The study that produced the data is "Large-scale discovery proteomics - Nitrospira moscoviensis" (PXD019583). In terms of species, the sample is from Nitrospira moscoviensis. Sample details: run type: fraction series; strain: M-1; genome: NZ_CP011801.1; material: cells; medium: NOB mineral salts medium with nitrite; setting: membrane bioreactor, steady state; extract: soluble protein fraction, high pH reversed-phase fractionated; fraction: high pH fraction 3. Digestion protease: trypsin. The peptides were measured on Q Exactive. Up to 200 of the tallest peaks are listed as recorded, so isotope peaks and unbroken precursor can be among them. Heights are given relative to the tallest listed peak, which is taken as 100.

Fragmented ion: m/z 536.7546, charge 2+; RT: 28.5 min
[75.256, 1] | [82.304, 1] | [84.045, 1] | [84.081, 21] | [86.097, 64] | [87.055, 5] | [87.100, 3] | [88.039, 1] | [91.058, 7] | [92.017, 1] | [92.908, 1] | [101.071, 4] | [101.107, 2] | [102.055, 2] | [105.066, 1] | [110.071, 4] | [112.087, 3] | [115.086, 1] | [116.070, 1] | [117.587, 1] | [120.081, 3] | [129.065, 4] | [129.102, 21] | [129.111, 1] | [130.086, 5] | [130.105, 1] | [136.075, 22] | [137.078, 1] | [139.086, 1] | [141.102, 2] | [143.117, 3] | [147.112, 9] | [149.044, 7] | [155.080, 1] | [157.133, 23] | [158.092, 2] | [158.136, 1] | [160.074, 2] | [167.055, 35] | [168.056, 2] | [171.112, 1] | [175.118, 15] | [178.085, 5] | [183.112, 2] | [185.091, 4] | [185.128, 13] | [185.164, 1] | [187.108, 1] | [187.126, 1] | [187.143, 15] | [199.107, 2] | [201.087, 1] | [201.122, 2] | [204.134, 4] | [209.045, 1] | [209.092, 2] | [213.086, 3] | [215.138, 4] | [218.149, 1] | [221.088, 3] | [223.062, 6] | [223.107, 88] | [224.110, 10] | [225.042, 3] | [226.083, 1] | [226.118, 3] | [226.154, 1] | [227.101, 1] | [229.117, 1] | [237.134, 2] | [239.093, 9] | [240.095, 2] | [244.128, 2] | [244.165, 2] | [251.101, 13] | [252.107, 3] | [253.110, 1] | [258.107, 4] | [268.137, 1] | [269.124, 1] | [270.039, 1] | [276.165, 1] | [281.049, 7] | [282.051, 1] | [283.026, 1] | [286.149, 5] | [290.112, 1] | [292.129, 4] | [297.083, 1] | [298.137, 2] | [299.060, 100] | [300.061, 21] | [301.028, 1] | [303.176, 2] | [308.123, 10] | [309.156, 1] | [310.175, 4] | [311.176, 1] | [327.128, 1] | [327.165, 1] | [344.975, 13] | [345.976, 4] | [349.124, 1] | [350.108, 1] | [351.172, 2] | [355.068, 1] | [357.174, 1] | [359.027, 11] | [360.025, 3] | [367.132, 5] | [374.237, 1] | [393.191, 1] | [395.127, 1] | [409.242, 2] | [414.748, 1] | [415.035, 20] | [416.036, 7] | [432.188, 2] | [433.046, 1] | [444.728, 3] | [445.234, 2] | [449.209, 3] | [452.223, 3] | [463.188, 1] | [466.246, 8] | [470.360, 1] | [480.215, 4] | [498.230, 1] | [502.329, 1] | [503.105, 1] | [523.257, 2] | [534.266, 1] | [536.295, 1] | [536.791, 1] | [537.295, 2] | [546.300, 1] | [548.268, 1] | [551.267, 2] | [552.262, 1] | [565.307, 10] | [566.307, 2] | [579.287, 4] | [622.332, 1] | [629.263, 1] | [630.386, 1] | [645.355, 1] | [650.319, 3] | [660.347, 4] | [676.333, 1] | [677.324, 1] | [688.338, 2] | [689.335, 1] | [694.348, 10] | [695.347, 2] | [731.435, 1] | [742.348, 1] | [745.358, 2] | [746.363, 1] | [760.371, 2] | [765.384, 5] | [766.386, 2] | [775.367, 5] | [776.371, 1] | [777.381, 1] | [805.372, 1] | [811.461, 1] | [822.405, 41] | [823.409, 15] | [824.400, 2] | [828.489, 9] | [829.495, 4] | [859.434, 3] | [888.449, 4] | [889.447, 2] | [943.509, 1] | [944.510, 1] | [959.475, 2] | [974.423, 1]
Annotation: y1 = 175.118 | y2 = 303.176 | y4 = 565.307 | y5 = 694.348 | y6 = 765.384 | y7 = 822.405 | b2 = 251.101 | b3 = 308.123 | y1-NH3 = 158.092 | y2-NH3 = 286.149 | y3-NH3 = 449.209 | y5-H2O = 676.333 | y5-NH3 = 677.324 | b3-H2O = 290.112 | a2 = 223.107 | int. GAE-H2O = 240.095 | int. GAE = 258.107 | int. YGA = 292.129 | int. GAEV = 357.174 | imm. E-H2O = 84.045 | imm. Q = 101.071 | imm. E = 102.055 | imm. R-NH3 = 112.087 | imm. R = 129.111 | imm. Y = 136.075 | imm. Y 13C = 137.078 | a2 13C = 224.110 | b2 13C = 252.107 | b2 13C2 = 253.110 | y4 13C = 566.307 | y5 13C = 695.347 | y6 13C = 766.386 | y7 13C = 823.409
Interpretation: SYGAEVYQR - almost certain
Elemental formula: C47H69N13O16
Precursor mass error: -3.6 ppm
Source protein: Uncharacterized protein (NITMOv2_3622, A0A0K2GGQ1)
Organism: Nitrospira moscoviensis
Likely co-fragmented peptide: LALDNHVYK/2 at m/z 536.79, with y1 = 147.112 | b2 = 185.128 | y2 = 310.175 | y3 = 409.242 | y4 = 546.300 | y5 = 660.347 | y6 = 775.367 | y7 = 888.449